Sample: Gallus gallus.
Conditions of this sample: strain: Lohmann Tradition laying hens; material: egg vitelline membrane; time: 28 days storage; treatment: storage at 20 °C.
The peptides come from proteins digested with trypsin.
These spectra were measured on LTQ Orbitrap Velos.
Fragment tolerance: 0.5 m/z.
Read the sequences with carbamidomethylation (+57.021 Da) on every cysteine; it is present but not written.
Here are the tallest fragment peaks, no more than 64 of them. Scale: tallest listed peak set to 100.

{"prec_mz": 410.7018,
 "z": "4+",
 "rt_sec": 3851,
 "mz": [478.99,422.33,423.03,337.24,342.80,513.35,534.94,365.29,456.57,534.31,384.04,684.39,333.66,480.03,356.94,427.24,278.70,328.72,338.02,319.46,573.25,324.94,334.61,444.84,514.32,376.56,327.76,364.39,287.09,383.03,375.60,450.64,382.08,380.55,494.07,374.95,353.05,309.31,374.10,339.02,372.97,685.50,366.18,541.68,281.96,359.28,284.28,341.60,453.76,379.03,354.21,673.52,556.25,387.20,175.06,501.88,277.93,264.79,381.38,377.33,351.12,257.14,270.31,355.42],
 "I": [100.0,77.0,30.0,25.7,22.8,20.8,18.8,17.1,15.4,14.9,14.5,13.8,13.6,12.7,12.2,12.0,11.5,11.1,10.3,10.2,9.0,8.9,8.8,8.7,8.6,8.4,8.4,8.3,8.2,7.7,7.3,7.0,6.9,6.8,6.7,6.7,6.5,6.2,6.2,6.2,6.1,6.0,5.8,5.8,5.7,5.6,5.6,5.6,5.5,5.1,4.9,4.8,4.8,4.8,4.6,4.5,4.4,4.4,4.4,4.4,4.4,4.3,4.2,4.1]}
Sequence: CLEEQLGLCPLKR with an aluminium ion in place of three protons (+23.958 Da) (unlocalised)
Reliability: strong, 90%
Alternatives: -
Observed mass: 1638.778 Da
Ions assigned:
y1+ +R	175.06
y4+ +PLK	513.35
y5+ +C	673.52
y5++	337.24
y7++ +GL	422.33
y8++ +L	478.99
y11+++ +E[Cation:Al]EQ	456.57
b3+ +CLE[Cation:Al]	427.24
b4+ +E	556.25
b5+ +Q	684.39
y4+ iso1	514.32
b5+ iso1	685.50